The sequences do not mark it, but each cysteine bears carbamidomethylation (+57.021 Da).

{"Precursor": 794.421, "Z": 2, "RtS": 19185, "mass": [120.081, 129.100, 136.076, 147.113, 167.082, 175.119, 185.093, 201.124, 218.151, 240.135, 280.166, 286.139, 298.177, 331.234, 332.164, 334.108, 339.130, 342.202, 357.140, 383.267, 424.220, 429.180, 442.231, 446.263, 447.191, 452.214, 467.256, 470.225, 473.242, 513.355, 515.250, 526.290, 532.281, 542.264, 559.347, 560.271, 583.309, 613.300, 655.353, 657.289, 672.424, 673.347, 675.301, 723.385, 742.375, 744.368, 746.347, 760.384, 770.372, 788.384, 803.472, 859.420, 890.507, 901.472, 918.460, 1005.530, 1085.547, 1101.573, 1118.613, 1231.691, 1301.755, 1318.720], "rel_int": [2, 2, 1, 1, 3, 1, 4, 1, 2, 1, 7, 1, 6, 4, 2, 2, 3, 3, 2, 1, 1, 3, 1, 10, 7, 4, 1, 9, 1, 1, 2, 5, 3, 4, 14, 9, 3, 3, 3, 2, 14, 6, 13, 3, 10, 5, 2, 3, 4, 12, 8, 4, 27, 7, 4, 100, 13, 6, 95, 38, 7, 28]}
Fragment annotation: 147.113 -> y1 +K | 218.151 -> y2 +A | 331.234 -> y3 +L | 446.263 -> y4 +D | 559.347 -> y5 +L | 672.424 -> y6 +I | 803.472 -> y7 +M | 890.507 -> y8 +S | 1005.530 -> y9 +D | 1118.613 -> y10 +L | 1231.691 -> y11 +L | 1318.720 -> y12 +S | 357.140 -> b4 | 470.225 -> b5 +L | 583.309 -> b6 +L | 201.124 -> y2-NH3 | 1101.573 -> y10-NH3 | 339.130 -> b4-H2O | 452.214 -> b5-H2O | 442.231 -> a5 | 167.082 -> PS-H2O internal | 185.093 -> PS internal | 280.166 -> PSL-H2O internal | 298.177 -> PSL internal | 332.164 -> SMI internal | 334.108 -> DSM internal | 342.202 -> LLD internal | 447.191 -> LDSM internal | 473.242 -> MILD internal | 526.290 -> PSLLD internal
Best hit: GDPSLLDSMILDLAK (0.99)
Modified residues: none; Chemical formula: C69H118N16O24S; Cleavages seen: 12 of 14; Organism: Toxoplasma gondii

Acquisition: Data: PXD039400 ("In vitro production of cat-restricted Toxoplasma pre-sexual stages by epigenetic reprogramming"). The study's record names Homo sapiens and Toxoplasma gondii RH. The sample: strain: RH AP2XII-1 mAID / AP2XI-2 mAID; material: infected human foreskin fibroblast cells; genotype: AP2XII-1 and AP2XI-2 conditional double knockdown (auxin-inducible degron); treatment: indole-3-acetic acid (AP2 depletion); time: 48 h; medium: DMEM with 10% fetal bovine serum. Peptides were generated by digestion with trypsin. MS instrument: Q Exactive HF.